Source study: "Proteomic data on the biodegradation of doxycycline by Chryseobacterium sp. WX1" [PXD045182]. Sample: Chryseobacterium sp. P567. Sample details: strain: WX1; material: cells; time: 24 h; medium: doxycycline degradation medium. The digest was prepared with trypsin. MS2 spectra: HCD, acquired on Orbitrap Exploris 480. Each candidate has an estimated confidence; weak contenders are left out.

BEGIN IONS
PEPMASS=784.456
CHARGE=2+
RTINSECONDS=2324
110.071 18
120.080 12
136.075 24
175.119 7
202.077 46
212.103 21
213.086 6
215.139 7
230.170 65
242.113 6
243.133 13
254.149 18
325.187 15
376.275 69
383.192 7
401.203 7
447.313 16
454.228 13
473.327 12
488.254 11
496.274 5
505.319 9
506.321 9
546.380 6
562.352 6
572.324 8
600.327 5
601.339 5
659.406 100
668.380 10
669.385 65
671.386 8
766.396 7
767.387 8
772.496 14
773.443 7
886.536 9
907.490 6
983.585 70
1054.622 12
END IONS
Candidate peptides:
1. GTIELAPNLPWK(tmt) | confident, 99%
PTMs: a TMT 6/10/11-plex tag on K12
Elemental formula: C71[13C]4H119N16[15N]O19
Explained intensity: 57%
Bonds covered: 8 of 11
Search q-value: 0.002
Measured neutral mass: 1566.897 Da
Residues whose order the peaks leave open: G1-E4
Labelled peaks:
PN internal	212.103
TI internal	215.139
cleaved tag	230.170
IE internal	243.133
b3-18	254.149
PNL internal	325.187
y1	376.275
b4-18	383.192
b4	401.203
b5-18	496.274
y2	562.352
y3	659.406
y4	772.496
y5	886.536
y6	983.585
y7	1054.622